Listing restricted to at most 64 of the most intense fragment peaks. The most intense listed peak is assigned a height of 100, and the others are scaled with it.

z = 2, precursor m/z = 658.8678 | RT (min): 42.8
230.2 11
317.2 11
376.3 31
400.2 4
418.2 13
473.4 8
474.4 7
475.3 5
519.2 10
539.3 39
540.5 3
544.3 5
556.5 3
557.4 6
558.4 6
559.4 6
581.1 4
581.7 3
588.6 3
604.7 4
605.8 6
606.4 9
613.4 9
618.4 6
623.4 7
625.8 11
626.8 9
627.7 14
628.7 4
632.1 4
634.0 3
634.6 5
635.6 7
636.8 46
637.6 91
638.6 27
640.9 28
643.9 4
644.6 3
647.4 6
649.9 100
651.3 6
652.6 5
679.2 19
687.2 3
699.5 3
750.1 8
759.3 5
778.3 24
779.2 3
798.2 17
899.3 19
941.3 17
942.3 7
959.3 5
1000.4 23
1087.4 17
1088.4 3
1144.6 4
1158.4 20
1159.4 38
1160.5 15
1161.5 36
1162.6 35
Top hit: (tmt)-STTC(cam)VYK(tmt) - 0.99
Mods: a TMT 6/10/11-plex tag on the N-terminus, carbamidomethylation on C4 and a TMT 6/10/11-plex tag on K7 | Monoisotopic mass: 1315.7212 Da | Precursor error: -0.1 ppm | Explained intensity: 38% | Bond coverage: 6 of 6 | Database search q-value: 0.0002 | Source protein: E3 ubiquitin-protein ligase RNF123 (Rnf123, Q5XPI3) | Taxon: Mus musculus | Observed mass: 1315.721 Da | Residues whose order the peaks leave open: none
Peak annotations:
ion	m/z
y1	376.3
y2	539.3
y4	798.2
y5	899.3
y6	1000.4
b1	317.2
b2	418.2
b3	519.2
b4	679.2
b5	778.3
b6	941.3
b2-H2O	400.2
a4	651.3
p-H2O 2+	649.9
y2 M+1	540.5
b5 M+1	779.2
b6 M+1	942.3

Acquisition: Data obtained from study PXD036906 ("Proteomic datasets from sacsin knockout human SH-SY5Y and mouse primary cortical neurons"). organism=Mus musculus. Peptides were produced with trypsin as the protease. Note that fragmentation was by CID. Fragments were measured at unit resolution, so match them within 0.5 m/z.